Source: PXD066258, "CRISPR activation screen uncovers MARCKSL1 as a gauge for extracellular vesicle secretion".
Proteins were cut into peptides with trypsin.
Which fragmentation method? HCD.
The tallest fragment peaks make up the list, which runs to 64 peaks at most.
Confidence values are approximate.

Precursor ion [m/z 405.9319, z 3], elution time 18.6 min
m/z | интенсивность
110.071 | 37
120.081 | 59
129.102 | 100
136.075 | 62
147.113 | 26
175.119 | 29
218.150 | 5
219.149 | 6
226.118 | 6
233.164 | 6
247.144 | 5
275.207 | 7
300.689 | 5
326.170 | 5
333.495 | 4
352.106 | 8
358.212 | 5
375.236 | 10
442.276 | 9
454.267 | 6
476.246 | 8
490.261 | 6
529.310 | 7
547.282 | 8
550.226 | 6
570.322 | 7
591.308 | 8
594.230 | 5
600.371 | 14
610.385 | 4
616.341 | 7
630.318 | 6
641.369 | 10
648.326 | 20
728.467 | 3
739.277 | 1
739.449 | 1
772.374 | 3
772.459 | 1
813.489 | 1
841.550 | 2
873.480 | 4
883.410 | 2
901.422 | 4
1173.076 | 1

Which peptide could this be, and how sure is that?
KFVIKPIDKK
Reliability: 99%

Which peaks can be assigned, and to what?
imm. F 120.081, y1-18 129.102, y1 147.113, y2 275.207, y5^2 300.689, int(PID) 326.170, b3-17 358.212, b3 375.236, int(KPID) 454.267, y5 600.371, y6 728.467, y7 841.550

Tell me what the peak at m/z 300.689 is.
Peak m/z 300.689 -> y5^2: the last 5 residues (PIDKK), charge 2+.

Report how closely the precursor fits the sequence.
Error in ppm: -1.0 (calculated m/z 405.9323).

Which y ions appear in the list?
y1, y2, y5, y6 and y7.

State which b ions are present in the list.
b3.